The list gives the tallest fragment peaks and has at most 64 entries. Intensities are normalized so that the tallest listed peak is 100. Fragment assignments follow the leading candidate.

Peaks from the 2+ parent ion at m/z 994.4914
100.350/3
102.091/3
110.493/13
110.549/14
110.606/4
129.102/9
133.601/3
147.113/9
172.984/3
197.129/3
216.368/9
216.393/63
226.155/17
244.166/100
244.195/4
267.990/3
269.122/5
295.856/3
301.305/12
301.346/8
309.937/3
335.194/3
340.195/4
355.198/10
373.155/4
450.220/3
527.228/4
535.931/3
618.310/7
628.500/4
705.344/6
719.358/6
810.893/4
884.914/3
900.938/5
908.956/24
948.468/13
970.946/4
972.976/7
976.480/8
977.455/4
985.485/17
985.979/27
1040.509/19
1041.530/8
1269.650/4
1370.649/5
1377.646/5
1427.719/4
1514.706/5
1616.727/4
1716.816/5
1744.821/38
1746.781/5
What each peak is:
- y1-H2O, 129.10
- y1, 147.11
- internal-PV, 197.13
- y2-H2O, 226.16
- y2, 244.17
- b3, 269.12
- y3-H2O, 355.20
- y6, 618.31
- b15-H2O 2+, 705.34
- y7, 719.36
- y16 2+, 810.89
- y18 2+, 908.96
- y10, 948.47
- p-H2O 2+, 985.49
- p-NH3 2+, 985.98
- b10, 1040.51
- b16, 1514.71
- a18, 1716.82
- b18, 1744.82
Best hit: GNPVNSTRVDTGATGSTEPK [0.90]
PTMs: none; Error: +3.8 ppm; Matched intensity: 58%; Bond coverage: 9 of 19; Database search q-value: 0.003; From protein: G protein-regulated inducer of neurite outgrowth 1 (Gprin1, Q3UNH4); Taxon: Mus musculus

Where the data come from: The sample is from Mus musculus. Recorded for this sample: strain: C57BL/10J; extract: SDS lysate, MED FASP LysC and trypsin digest. Peptides were produced with trypsin as the protease. Spectra were acquired by HCD fragmentation; the instrument was Q Exactive HF.